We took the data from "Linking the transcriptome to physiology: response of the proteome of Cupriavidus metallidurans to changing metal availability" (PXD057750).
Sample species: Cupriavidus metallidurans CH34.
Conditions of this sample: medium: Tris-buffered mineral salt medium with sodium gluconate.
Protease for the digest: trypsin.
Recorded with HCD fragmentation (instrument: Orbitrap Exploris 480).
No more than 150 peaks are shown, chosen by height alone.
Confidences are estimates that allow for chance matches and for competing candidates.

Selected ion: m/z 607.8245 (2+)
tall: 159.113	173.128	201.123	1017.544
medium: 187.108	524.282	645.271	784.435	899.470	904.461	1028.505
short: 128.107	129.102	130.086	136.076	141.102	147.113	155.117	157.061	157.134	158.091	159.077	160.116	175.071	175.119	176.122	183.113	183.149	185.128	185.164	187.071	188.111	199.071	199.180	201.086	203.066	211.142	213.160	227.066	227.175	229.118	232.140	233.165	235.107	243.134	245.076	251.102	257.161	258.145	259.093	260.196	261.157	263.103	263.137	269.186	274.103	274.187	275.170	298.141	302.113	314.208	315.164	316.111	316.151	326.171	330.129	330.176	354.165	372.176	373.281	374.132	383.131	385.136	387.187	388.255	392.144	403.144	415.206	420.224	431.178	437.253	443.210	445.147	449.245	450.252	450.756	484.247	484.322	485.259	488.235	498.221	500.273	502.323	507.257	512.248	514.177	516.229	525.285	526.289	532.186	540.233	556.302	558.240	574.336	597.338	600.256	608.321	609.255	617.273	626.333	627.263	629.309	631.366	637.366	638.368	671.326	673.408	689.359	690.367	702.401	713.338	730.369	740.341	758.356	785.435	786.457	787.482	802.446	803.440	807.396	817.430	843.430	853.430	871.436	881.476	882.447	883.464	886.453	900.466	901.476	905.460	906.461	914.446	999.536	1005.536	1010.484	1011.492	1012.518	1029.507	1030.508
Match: SDIPLDWLQK
Reliability: 0.90
Chemical formula: C56H87N13O17
Share of listed intensity explained: 8%
Backbone bonds with an ion: 8 of 9
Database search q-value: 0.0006
Protein match: VWA domain-containing protein (Rmet_0984, Q1LPQ6)
Neutral mass: 1213.634 Da
Order not shown by the fragments: S1-D2
Interpreted peaks:
m/z 129.102: y1-H2O
m/z 130.086: y1-NH3
m/z 147.113: y1
m/z 175.071: a2
m/z 203.066: b2
m/z 257.161: y2-H2O
m/z 258.145: y2-NH3
m/z 275.170: y2
m/z 298.141: b3-H2O
m/z 316.151: b3
m/z 388.255: y3
m/z 450.252: y7^2
m/z 450.756: y7^2+i
m/z 574.336: y4
m/z 689.359: y5
m/z 690.367: y5+i
m/z 784.435: y6-H2O
m/z 785.435: y6-H2O+i
m/z 802.446: y6